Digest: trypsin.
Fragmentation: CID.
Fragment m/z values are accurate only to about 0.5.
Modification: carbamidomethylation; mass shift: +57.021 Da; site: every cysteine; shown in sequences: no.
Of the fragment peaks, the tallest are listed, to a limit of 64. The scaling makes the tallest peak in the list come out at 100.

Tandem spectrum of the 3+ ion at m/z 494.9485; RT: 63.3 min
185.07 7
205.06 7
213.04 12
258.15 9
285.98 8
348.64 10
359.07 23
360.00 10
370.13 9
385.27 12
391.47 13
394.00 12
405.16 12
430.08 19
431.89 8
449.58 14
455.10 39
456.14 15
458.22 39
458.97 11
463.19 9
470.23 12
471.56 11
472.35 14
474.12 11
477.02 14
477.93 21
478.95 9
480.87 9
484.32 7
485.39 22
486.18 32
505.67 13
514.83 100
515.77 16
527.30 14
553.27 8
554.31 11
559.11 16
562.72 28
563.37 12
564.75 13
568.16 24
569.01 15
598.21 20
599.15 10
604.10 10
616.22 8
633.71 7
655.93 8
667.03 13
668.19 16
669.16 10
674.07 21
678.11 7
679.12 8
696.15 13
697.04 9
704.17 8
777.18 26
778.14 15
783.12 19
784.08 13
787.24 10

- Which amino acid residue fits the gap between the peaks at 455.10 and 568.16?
  With a residue mass of 113.08, leucine or isoleucine (L/I) matches the gap of 113.06.

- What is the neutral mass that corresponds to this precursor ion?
  With 1.00728 as the proton mass, (m/z − 1.00728) × 3 = 1481.824 Da.

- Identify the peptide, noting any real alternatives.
  AGINVIQIDEAALR 99%

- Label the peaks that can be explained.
  359.07 (y3), 430.08 (y4), 559.11 (y5), 787.24 (y7), 394.00 (y7++), 458.22 (y8++), 514.83 (y9++), 455.10 (b5), 568.16 (b6), 696.15 (b7), 348.64 (b7++), 405.16 (b8++), 527.30 (b10++), 562.72 (b11++), 598.21 (b12++), 456.14 (b5 isotope)

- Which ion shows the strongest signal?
  The peak at m/z 514.83 belongs to y9++, i.e. the last 9 residues (IQIDEAALR), charge 2+.